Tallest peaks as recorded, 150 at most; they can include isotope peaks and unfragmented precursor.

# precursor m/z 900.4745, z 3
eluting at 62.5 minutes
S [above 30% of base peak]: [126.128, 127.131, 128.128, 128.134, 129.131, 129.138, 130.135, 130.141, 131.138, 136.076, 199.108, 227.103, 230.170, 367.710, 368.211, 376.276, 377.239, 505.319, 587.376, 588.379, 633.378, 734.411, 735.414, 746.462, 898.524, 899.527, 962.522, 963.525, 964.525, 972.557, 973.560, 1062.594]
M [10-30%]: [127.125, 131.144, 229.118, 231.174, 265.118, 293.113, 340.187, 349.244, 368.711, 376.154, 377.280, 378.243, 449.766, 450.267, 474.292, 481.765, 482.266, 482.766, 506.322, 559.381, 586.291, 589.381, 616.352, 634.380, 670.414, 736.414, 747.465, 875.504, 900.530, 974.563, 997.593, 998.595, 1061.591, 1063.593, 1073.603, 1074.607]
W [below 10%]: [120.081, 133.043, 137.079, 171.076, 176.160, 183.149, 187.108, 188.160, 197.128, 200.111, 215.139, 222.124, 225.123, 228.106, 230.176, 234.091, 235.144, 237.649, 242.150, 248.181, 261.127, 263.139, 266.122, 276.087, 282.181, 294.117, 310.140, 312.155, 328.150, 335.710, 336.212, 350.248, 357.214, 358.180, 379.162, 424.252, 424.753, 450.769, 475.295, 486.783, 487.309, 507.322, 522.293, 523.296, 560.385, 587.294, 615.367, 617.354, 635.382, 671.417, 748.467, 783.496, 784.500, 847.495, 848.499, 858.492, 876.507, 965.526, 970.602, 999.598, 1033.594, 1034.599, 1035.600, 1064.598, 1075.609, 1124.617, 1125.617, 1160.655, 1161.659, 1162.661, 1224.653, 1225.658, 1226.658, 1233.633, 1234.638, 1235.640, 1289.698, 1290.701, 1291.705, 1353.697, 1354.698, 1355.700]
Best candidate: [TMT6plex]-FPLM[Oxidation]LDVYELC[Carbamidomethyl]TPELQEK[TMT6plex]
Conf.: almost certain
Alternatives: none found
Modified residues: a TMT 6/10/11-plex tag on the N-terminus, oxidation on M4, carbamidomethylation on C11 and a TMT 6/10/11-plex tag on K18
Elemental formula: C117[13C]8H197N23[15N]2O36S2
Protein: Ubiquitin carboxyl-terminal hydrolase (Usp14, Q5U2N2)
Measured neutral mass: 2698.402 Da
Peak identities: 120.08 -> immonium F; 126.13 -> reporter; 127.13 -> reporter; 127.13 -> reporter; 128.13 -> reporter; 128.13 -> reporter; 129.13 -> reporter; 129.14 -> reporter; 130.14 -> reporter; 130.14 -> reporter; 131.14 -> reporter; 131.14 -> reporter; 133.04 -> immonium C(cam); 136.08 -> immonium Y; 137.08 -> immonium Y M+1; 199.11 -> int. TP; 200.11 -> int. TP M+1; 227.10 -> int. PE; 228.11 -> int. PE M+1; 229.12 -> int. LD; 230.17 -> intact tag; 231.17 -> intact tag M+1; 235.14 -> int. VY-CO; 242.15 -> int. LQ; 261.13 -> int. LM[Oxidation]; 263.14 -> int. VY; 265.12 -> int. YE-CO; 266.12 -> int. YE-CO M+1; 293.11 -> int. YE; 294.12 -> int. YE M+1; 310.14 -> int. TPE-H2O; 328.15 -> int. TPE; 340.19 -> int. PEL; 349.24 -> a(1); 350.25 -> a(1) M+1; 358.18 -> int. PLM[Oxidation]; 376.15 -> int. M[Oxidation]LD; 376.28 -> y(1); 377.24 -> b(1); 377.28 -> y(1) M+1; 378.24 -> b(1) M+1; 474.29 -> b(2); 475.30 -> b(2) M+1; 486.78 -> y(6)²⁺; 487.31 -> y(2)-H2O; 505.32 -> y(2); 506.32 -> y(2) M+1; 507.32 -> y(2) M+2; 559.38 -> a(3); 560.39 -> a(3) M+1; 586.29 -> int. PLM[Oxidation]LD; 587.29 -> int. PLM[Oxidation]LD M+1; 587.38 -> b(3); 588.38 -> b(3) M+1; 589.38 -> b(3) M+2; 615.37 -> y(3)-H2O; 616.35 -> y(3)-NH3; 617.35 -> y(3)-NH3 M+1; 633.38 -> y(3); 634.38 -> y(3) M+1; 635.38 -> y(3) M+2; 670.41 -> b(4)-CH4SO; 671.42 -> b(4)-CH4SO M+1; 734.41 -> b(4); 735.41 -> b(4) M+1; 736.41 -> b(4) M+2; 746.46 -> y(4); 747.47 -> y(4) M+1; 748.47 -> y(4) M+2; 783.50 -> b(5)-CH4SO; 784.50 -> b(5)-CH4SO M+1; 847.50 -> b(5); 875.50 -> y(5); 876.51 -> y(5) M+1; 898.52 -> b(6)-CH4SO; 899.53 -> b(6)-CH4SO M+1; 900.53 -> b(6)-CH4SO M+2; 962.52 -> b(6); 963.53 -> b(6) M+1; 964.53 -> b(6) M+2; 965.53 -> b(6) M+3; 972.56 -> y(6); 973.56 -> y(6) M+1; 974.56 -> y(6) M+2; 997.59 -> b(7)-CH4SO; 998.60 -> b(7)-CH4SO M+1; 999.60 -> b(7)-CH4SO M+2; 1033.59 -> a(7); 1061.59 -> b(7); 1062.59 -> b(7) M+1; 1063.59 -> b(7) M+2; 1064.60 -> b(7) M+3; 1073.60 -> y(7); 1074.61 -> y(7) M+1; 1075.61 -> y(7) M+2; 1160.66 -> b(8)-CH4SO; 1161.66 -> b(8)-CH4SO M+1; 1162.66 -> b(8)-CH4SO M+2; 1224.65 -> b(8); 1225.66 -> b(8) M+1; 1226.66 -> b(8) M+2; 1233.63 -> y(8); 1289.70 -> b(9)-CH4SO; 1353.70 -> b(9); 1354.70 -> b(9) M+1; 1355.70 -> b(9) M+2

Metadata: The specimen is from Rattus norvegicus. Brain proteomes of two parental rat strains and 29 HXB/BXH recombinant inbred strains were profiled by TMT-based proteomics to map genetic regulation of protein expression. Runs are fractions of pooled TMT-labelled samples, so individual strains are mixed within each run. The sample: material: whole brain. The enzyme used for digestion was trypsin. Instrument = Orbitrap Fusion; fragmentation = HCD.